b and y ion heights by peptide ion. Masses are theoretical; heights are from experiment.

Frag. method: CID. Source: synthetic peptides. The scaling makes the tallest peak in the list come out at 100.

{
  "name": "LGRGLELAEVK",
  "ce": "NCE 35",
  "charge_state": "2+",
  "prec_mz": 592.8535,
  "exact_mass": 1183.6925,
  "data": [[171.113, 1, "b2"], [246.181, 23, "y2"], [249.163, 1, "b5 2+"], [280.176, 1, "y5 2+"], [313.685, 1, "b6 2+"], [327.214, 4, "b3"], [370.227, 2, "b7 2+"], [375.224, 2, "y3"], [384.235, 1, "b4"], [401.239, 1, "y7 2+"], [405.745, 5, "b8 2+"], [429.750, 1, "y8 2+"], [446.261, 5, "y4"], [470.267, 14, "b9 2+"], [497.319, 4, "b5"], [519.801, 4, "b10 2+"], [536.311, 3, "y10 2+"], [559.345, 15, "y5"], [626.362, 14, "b6"], [688.388, 3, "y6"], [739.446, 8, "b7"], [801.472, 1, "y7"], [810.483, 16, "b8"], [858.493, 7, "y8"], [939.526, 100, "b9"], [1014.594, 1, "y9"], [1038.594, 44, "b10"], [1071.616, 1, "y10"]]
}

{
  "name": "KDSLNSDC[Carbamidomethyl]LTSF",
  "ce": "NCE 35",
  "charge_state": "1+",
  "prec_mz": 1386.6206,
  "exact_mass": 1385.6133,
  "data": [[444.245, 2, "b4"], [467.250, 1, "y4"], [558.288, 8, "b5"], [627.281, 7, "y5"], [645.320, 9, "b6"], [742.308, 18, "y6"], [760.347, 100, "b7"], [829.340, 4, "y7"], [920.378, 23, "b8"], [943.383, 9, "y8"], [1033.462, 84, "b9"], [1056.467, 4, "y9"], [1134.510, 96, "b10"], [1143.499, 17, "y10"], [1221.542, 92, "b11"], [1258.526, 5, "y11"]]
}

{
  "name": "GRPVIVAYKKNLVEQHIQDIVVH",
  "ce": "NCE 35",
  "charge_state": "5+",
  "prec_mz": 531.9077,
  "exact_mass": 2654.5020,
  "data": [[156.077, 12, "y1"], [156.095, 12, "b3 2+"], [177.610, 1, "y3 2+"], [214.130, 4, "b2"], [234.152, 1, "y4 2+"], [255.145, 10, "y2"], [262.171, 12, "b5 2+"], [311.183, 1, "b3"], [311.705, 38, "b6 2+"], [328.871, 1, "b9 3+"], [347.224, 21, "b7 2+"], [354.214, 8, "y3"], [355.695, 3, "y6 2+"], [363.533, 1, "y9 3+"], [371.569, 1, "b10 3+"], [406.547, 1, "y10 3+"], [409.584, 9, "b11 3+"], [410.251, 68, "b4"], [412.237, 28, "y7 2+"], [428.756, 6, "b8 2+"], [439.570, 7, "y11 3+"], [447.278, 3, "b12 3+"], [467.298, 15, "y4"], [480.767, 25, "y8 2+"], [492.803, 2, "b9 2+"], [515.279, 4, "y13 3+"], [523.315, 100, "b14 3+"], [523.335, 100, "b5"], [544.796, 8, "y9 2+"], [556.851, 10, "b10 2+"], [557.977, 9, "y14 3+"], [582.325, 25, "y5"], [609.317, 61, "y10 2+"], [622.404, 36, "b6"], [649.383, 24, "b17 3+"], [658.852, 22, "y11 2+"], [670.414, 9, "b12 2+"], [692.069, 8, "b18 3+"], [693.441, 29, "b7"], [710.383, 29, "y6"], [715.394, 15, "y12 2+"], [719.948, 11, "b13 2+"], [730.411, 34, "b19 3+"], [749.427, 13, "y19 3+"], [768.106, 52, "b20 3+"], [772.415, 10, "y13 2+"], [782.450, 1, "y20 3+"], [784.470, 8, "b14 2+"], [814.800, 1, "y21 3+"], [823.467, 9, "y7"], [836.462, 20, "y14 2+"], [848.499, 3, "b15 2+"], [856.504, 6, "b8"], [900.510, 3, "y15 2+"], [960.526, 3, "y8"], [973.570, 1, "b17 2+"], [982.042, 2, "y16 2+"], [984.599, 1, "b9"], [1017.560, 1, "y17 2+"], [1037.600, 1, "b18 2+"], [1088.585, 1, "y9"], [1173.171, 1, "y20 2+"], [1217.627, 1, "y10"], [1221.697, 1, "y21 2+"], [1429.780, 1, "y12"], [1543.823, 1, "y13"]]
}

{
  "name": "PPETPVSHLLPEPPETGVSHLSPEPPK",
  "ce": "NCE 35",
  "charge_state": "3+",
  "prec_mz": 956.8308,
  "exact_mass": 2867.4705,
  "data": [[284.160, 1, "y5 2+"], [324.155, 4, "b3"], [341.218, 8, "y3"], [384.219, 1, "y7 2+"], [423.211, 6, "b8 2+"], [425.203, 2, "b4"], [452.748, 1, "y8 2+"], [470.261, 1, "y4"], [479.753, 7, "b9 2+"], [496.264, 3, "y9 2+"], [522.256, 2, "b5"], [545.798, 1, "y10 2+"], [567.314, 3, "y5"], [574.309, 1, "y11 2+"], [584.822, 1, "b11 2+"], [621.324, 2, "b6"], [624.833, 2, "y12 2+"], [649.343, 3, "b12 2+"], [654.346, 5, "y6"], [689.354, 1, "y13 2+"], [697.869, 2, "b13 2+"], [708.356, 3, "b7"], [737.880, 2, "y14 2+"], [746.396, 1, "b14 2+"], [767.430, 4, "y7"], [786.407, 100, "y15 2+"], [810.917, 2, "b15 2+"], [845.415, 7, "b8"], [850.928, 3, "y16 2+"], [861.441, 3, "b16 2+"], [904.489, 8, "y8"], [939.486, 19, "b18 2+"], [955.997, 1, "y18 2+"], [958.499, 1, "b9"], [983.002, 1, "b19 2+"], [991.521, 6, "y9"], [1051.531, 4, "b20 2+"], [1071.583, 34, "b10"], [1081.068, 1, "y20 2+"], [1090.589, 2, "y10"], [1108.073, 3, "b21 2+"], [1147.611, 5, "y11"], [1168.636, 1, "b11"], [1200.116, 1, "b23 2+"], [1222.645, 1, "y23 2+"], [1248.658, 3, "y12"], [1273.168, 2, "y24 2+"], [1297.679, 26, "b12"], [1313.163, 1, "b25 2+"], [1337.690, 1, "y25 2+"], [1361.690, 1, "b26 2+"], [1377.701, 2, "y13"], [1394.731, 1, "b13"], [1474.754, 3, "y14"], [1491.784, 1, "b14"], [1571.806, 8, "y15"], [1620.827, 1, "b15"], [1700.849, 1, "y16"], [1797.902, 3, "y17"], [1877.964, 1, "b18"]]
}